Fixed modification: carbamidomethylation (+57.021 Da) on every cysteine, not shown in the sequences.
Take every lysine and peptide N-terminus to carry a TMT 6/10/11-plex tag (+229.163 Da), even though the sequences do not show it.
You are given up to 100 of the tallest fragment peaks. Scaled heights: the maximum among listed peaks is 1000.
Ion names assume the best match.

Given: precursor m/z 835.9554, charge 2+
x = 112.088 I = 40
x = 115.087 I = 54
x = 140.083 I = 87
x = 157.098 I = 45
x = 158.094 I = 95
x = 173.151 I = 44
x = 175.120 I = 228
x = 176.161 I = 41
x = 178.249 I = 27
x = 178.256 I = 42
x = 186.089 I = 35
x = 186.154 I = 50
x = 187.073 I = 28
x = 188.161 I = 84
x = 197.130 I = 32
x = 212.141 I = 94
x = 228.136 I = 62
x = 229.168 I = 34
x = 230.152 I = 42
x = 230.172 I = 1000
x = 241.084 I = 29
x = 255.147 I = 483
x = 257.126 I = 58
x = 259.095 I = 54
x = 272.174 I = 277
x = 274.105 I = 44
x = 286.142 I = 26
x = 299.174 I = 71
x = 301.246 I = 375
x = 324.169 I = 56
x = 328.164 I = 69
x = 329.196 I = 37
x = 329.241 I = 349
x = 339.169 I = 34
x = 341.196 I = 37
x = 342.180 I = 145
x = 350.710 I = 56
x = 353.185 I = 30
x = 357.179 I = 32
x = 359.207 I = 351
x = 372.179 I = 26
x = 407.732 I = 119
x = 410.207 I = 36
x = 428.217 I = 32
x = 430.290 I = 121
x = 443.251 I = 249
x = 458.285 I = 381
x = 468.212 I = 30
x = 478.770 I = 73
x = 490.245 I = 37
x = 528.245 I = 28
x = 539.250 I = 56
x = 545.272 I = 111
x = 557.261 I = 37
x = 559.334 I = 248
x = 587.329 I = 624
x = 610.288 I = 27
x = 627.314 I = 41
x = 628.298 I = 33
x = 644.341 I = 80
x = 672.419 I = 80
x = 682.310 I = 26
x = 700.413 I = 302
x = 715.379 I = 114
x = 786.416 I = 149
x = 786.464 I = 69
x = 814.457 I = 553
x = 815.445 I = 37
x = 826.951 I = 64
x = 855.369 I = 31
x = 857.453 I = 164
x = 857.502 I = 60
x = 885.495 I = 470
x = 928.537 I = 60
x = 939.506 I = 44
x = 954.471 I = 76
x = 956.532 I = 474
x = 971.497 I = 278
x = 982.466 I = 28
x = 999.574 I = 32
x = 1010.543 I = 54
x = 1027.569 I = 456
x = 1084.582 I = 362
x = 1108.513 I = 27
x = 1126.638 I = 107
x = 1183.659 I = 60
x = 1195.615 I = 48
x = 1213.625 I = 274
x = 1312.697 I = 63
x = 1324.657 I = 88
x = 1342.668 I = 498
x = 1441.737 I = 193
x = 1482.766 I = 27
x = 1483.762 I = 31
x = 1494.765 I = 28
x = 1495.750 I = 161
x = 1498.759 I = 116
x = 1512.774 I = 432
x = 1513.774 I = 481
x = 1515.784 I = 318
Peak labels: y1 175.12; y2 272.17; y3 359.21; y5 545.27; y6 644.34; y7 715.38; y8 786.42; y9 857.45; y10 971.50; y11 1084.58; y12 1213.63; y13 1342.67; b1 329.24; b2 458.29; b3 587.33; b4 700.41; b5 814.46; b6 885.50; b7 956.53; b8 1027.57; b9 1126.64; b10 1183.66; b11 1312.70; y1-NH3 158.09; y2-NH3 255.15; y3-H2O 341.20; y3-NH3 342.18; y5-NH3 528.25; y6-NH3 627.31; y10-NH3 954.47; y12-H2O 1195.62; y13-H2O 1324.66; b7-NH3 939.51; b8-NH3 1010.54; a1 301.25; a2 430.29; a3 559.33; a4 672.42; a5 786.46; a6 857.50; a7 928.54; a8 999.57; prec-H2O++ 826.95; internal-VG 157.10; internal-NA 186.09; internal-GE 187.07; internal-LN 228.14; internal-EE-H2O 241.08; internal-NAA 257.13; internal-EE 259.10; internal-GES 274.11; internal-VGE 286.14; internal-LNA 299.17; internal-NAAA 328.16; internal-ELN-H2O 339.17; internal-ELN 357.18; internal-EEL 372.18; internal-ELNA 428.22; Imm-R-NH3 112.09; tag ion 230.17
Sequence: VEELNAAAVGESPR 99%
Modifications: only the fixed ones
Theoretical neutral mass: 1669.8838 Da
Precursor mass error: +7.4 ppm
Cleavages seen: 13 of 13
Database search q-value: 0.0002
Source protein: DUF4349 domain-containing protein (Dhaf_2837, B8FXE2)
Taxon: Desulfitobacterium hafniense
Order taken from the database: none

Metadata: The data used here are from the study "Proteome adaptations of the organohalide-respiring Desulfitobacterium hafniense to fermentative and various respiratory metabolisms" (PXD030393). Sample source (organism): Desulfitobacterium hafniense DCB-2. Experimental condition: strain: DCB-2; material: cells; extract: OFF-Gel peptide fraction; fraction: 01. Proteins were subjected to digestion with trypsin. The mass spectrometer used was Orbitrap Fusion Lumos, with HCD as the fragmentation method.